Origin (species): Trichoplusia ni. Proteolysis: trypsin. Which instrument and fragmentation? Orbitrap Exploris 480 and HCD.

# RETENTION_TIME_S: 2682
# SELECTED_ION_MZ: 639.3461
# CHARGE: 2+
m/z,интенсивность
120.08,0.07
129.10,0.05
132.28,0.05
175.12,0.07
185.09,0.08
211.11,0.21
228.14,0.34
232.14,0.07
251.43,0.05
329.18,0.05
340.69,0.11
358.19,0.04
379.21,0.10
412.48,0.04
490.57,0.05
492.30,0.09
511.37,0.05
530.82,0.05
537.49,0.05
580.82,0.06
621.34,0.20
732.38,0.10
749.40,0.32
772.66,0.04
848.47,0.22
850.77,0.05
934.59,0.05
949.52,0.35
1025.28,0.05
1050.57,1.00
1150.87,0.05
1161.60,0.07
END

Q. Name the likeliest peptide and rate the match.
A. VQTTVQEIFGR
P(correct): 0.99
Other contenders: none

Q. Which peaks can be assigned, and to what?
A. 120.08 [imm(F)], 175.12 [y1], 211.11 [b2-NH3], 228.14 [b2], 232.14 [y2], 329.18 [b3], 379.21 [y3], 492.30 [y4], 621.34 [y5], 732.38 [y6-NH3], 749.40 [y6], 848.47 [y7], 949.52 [y8], 1050.57 [y9], 1161.60 [y10-NH3]

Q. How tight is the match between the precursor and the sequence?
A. The deviation from the calculated m/z of 639.3461 is +0.1 ppm.

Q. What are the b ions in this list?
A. b2 and b3.

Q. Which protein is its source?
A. Heat shock 70 kDa protein cognate 5 (LOC113505692, A0A7E5WTY1), residues 402 to 412.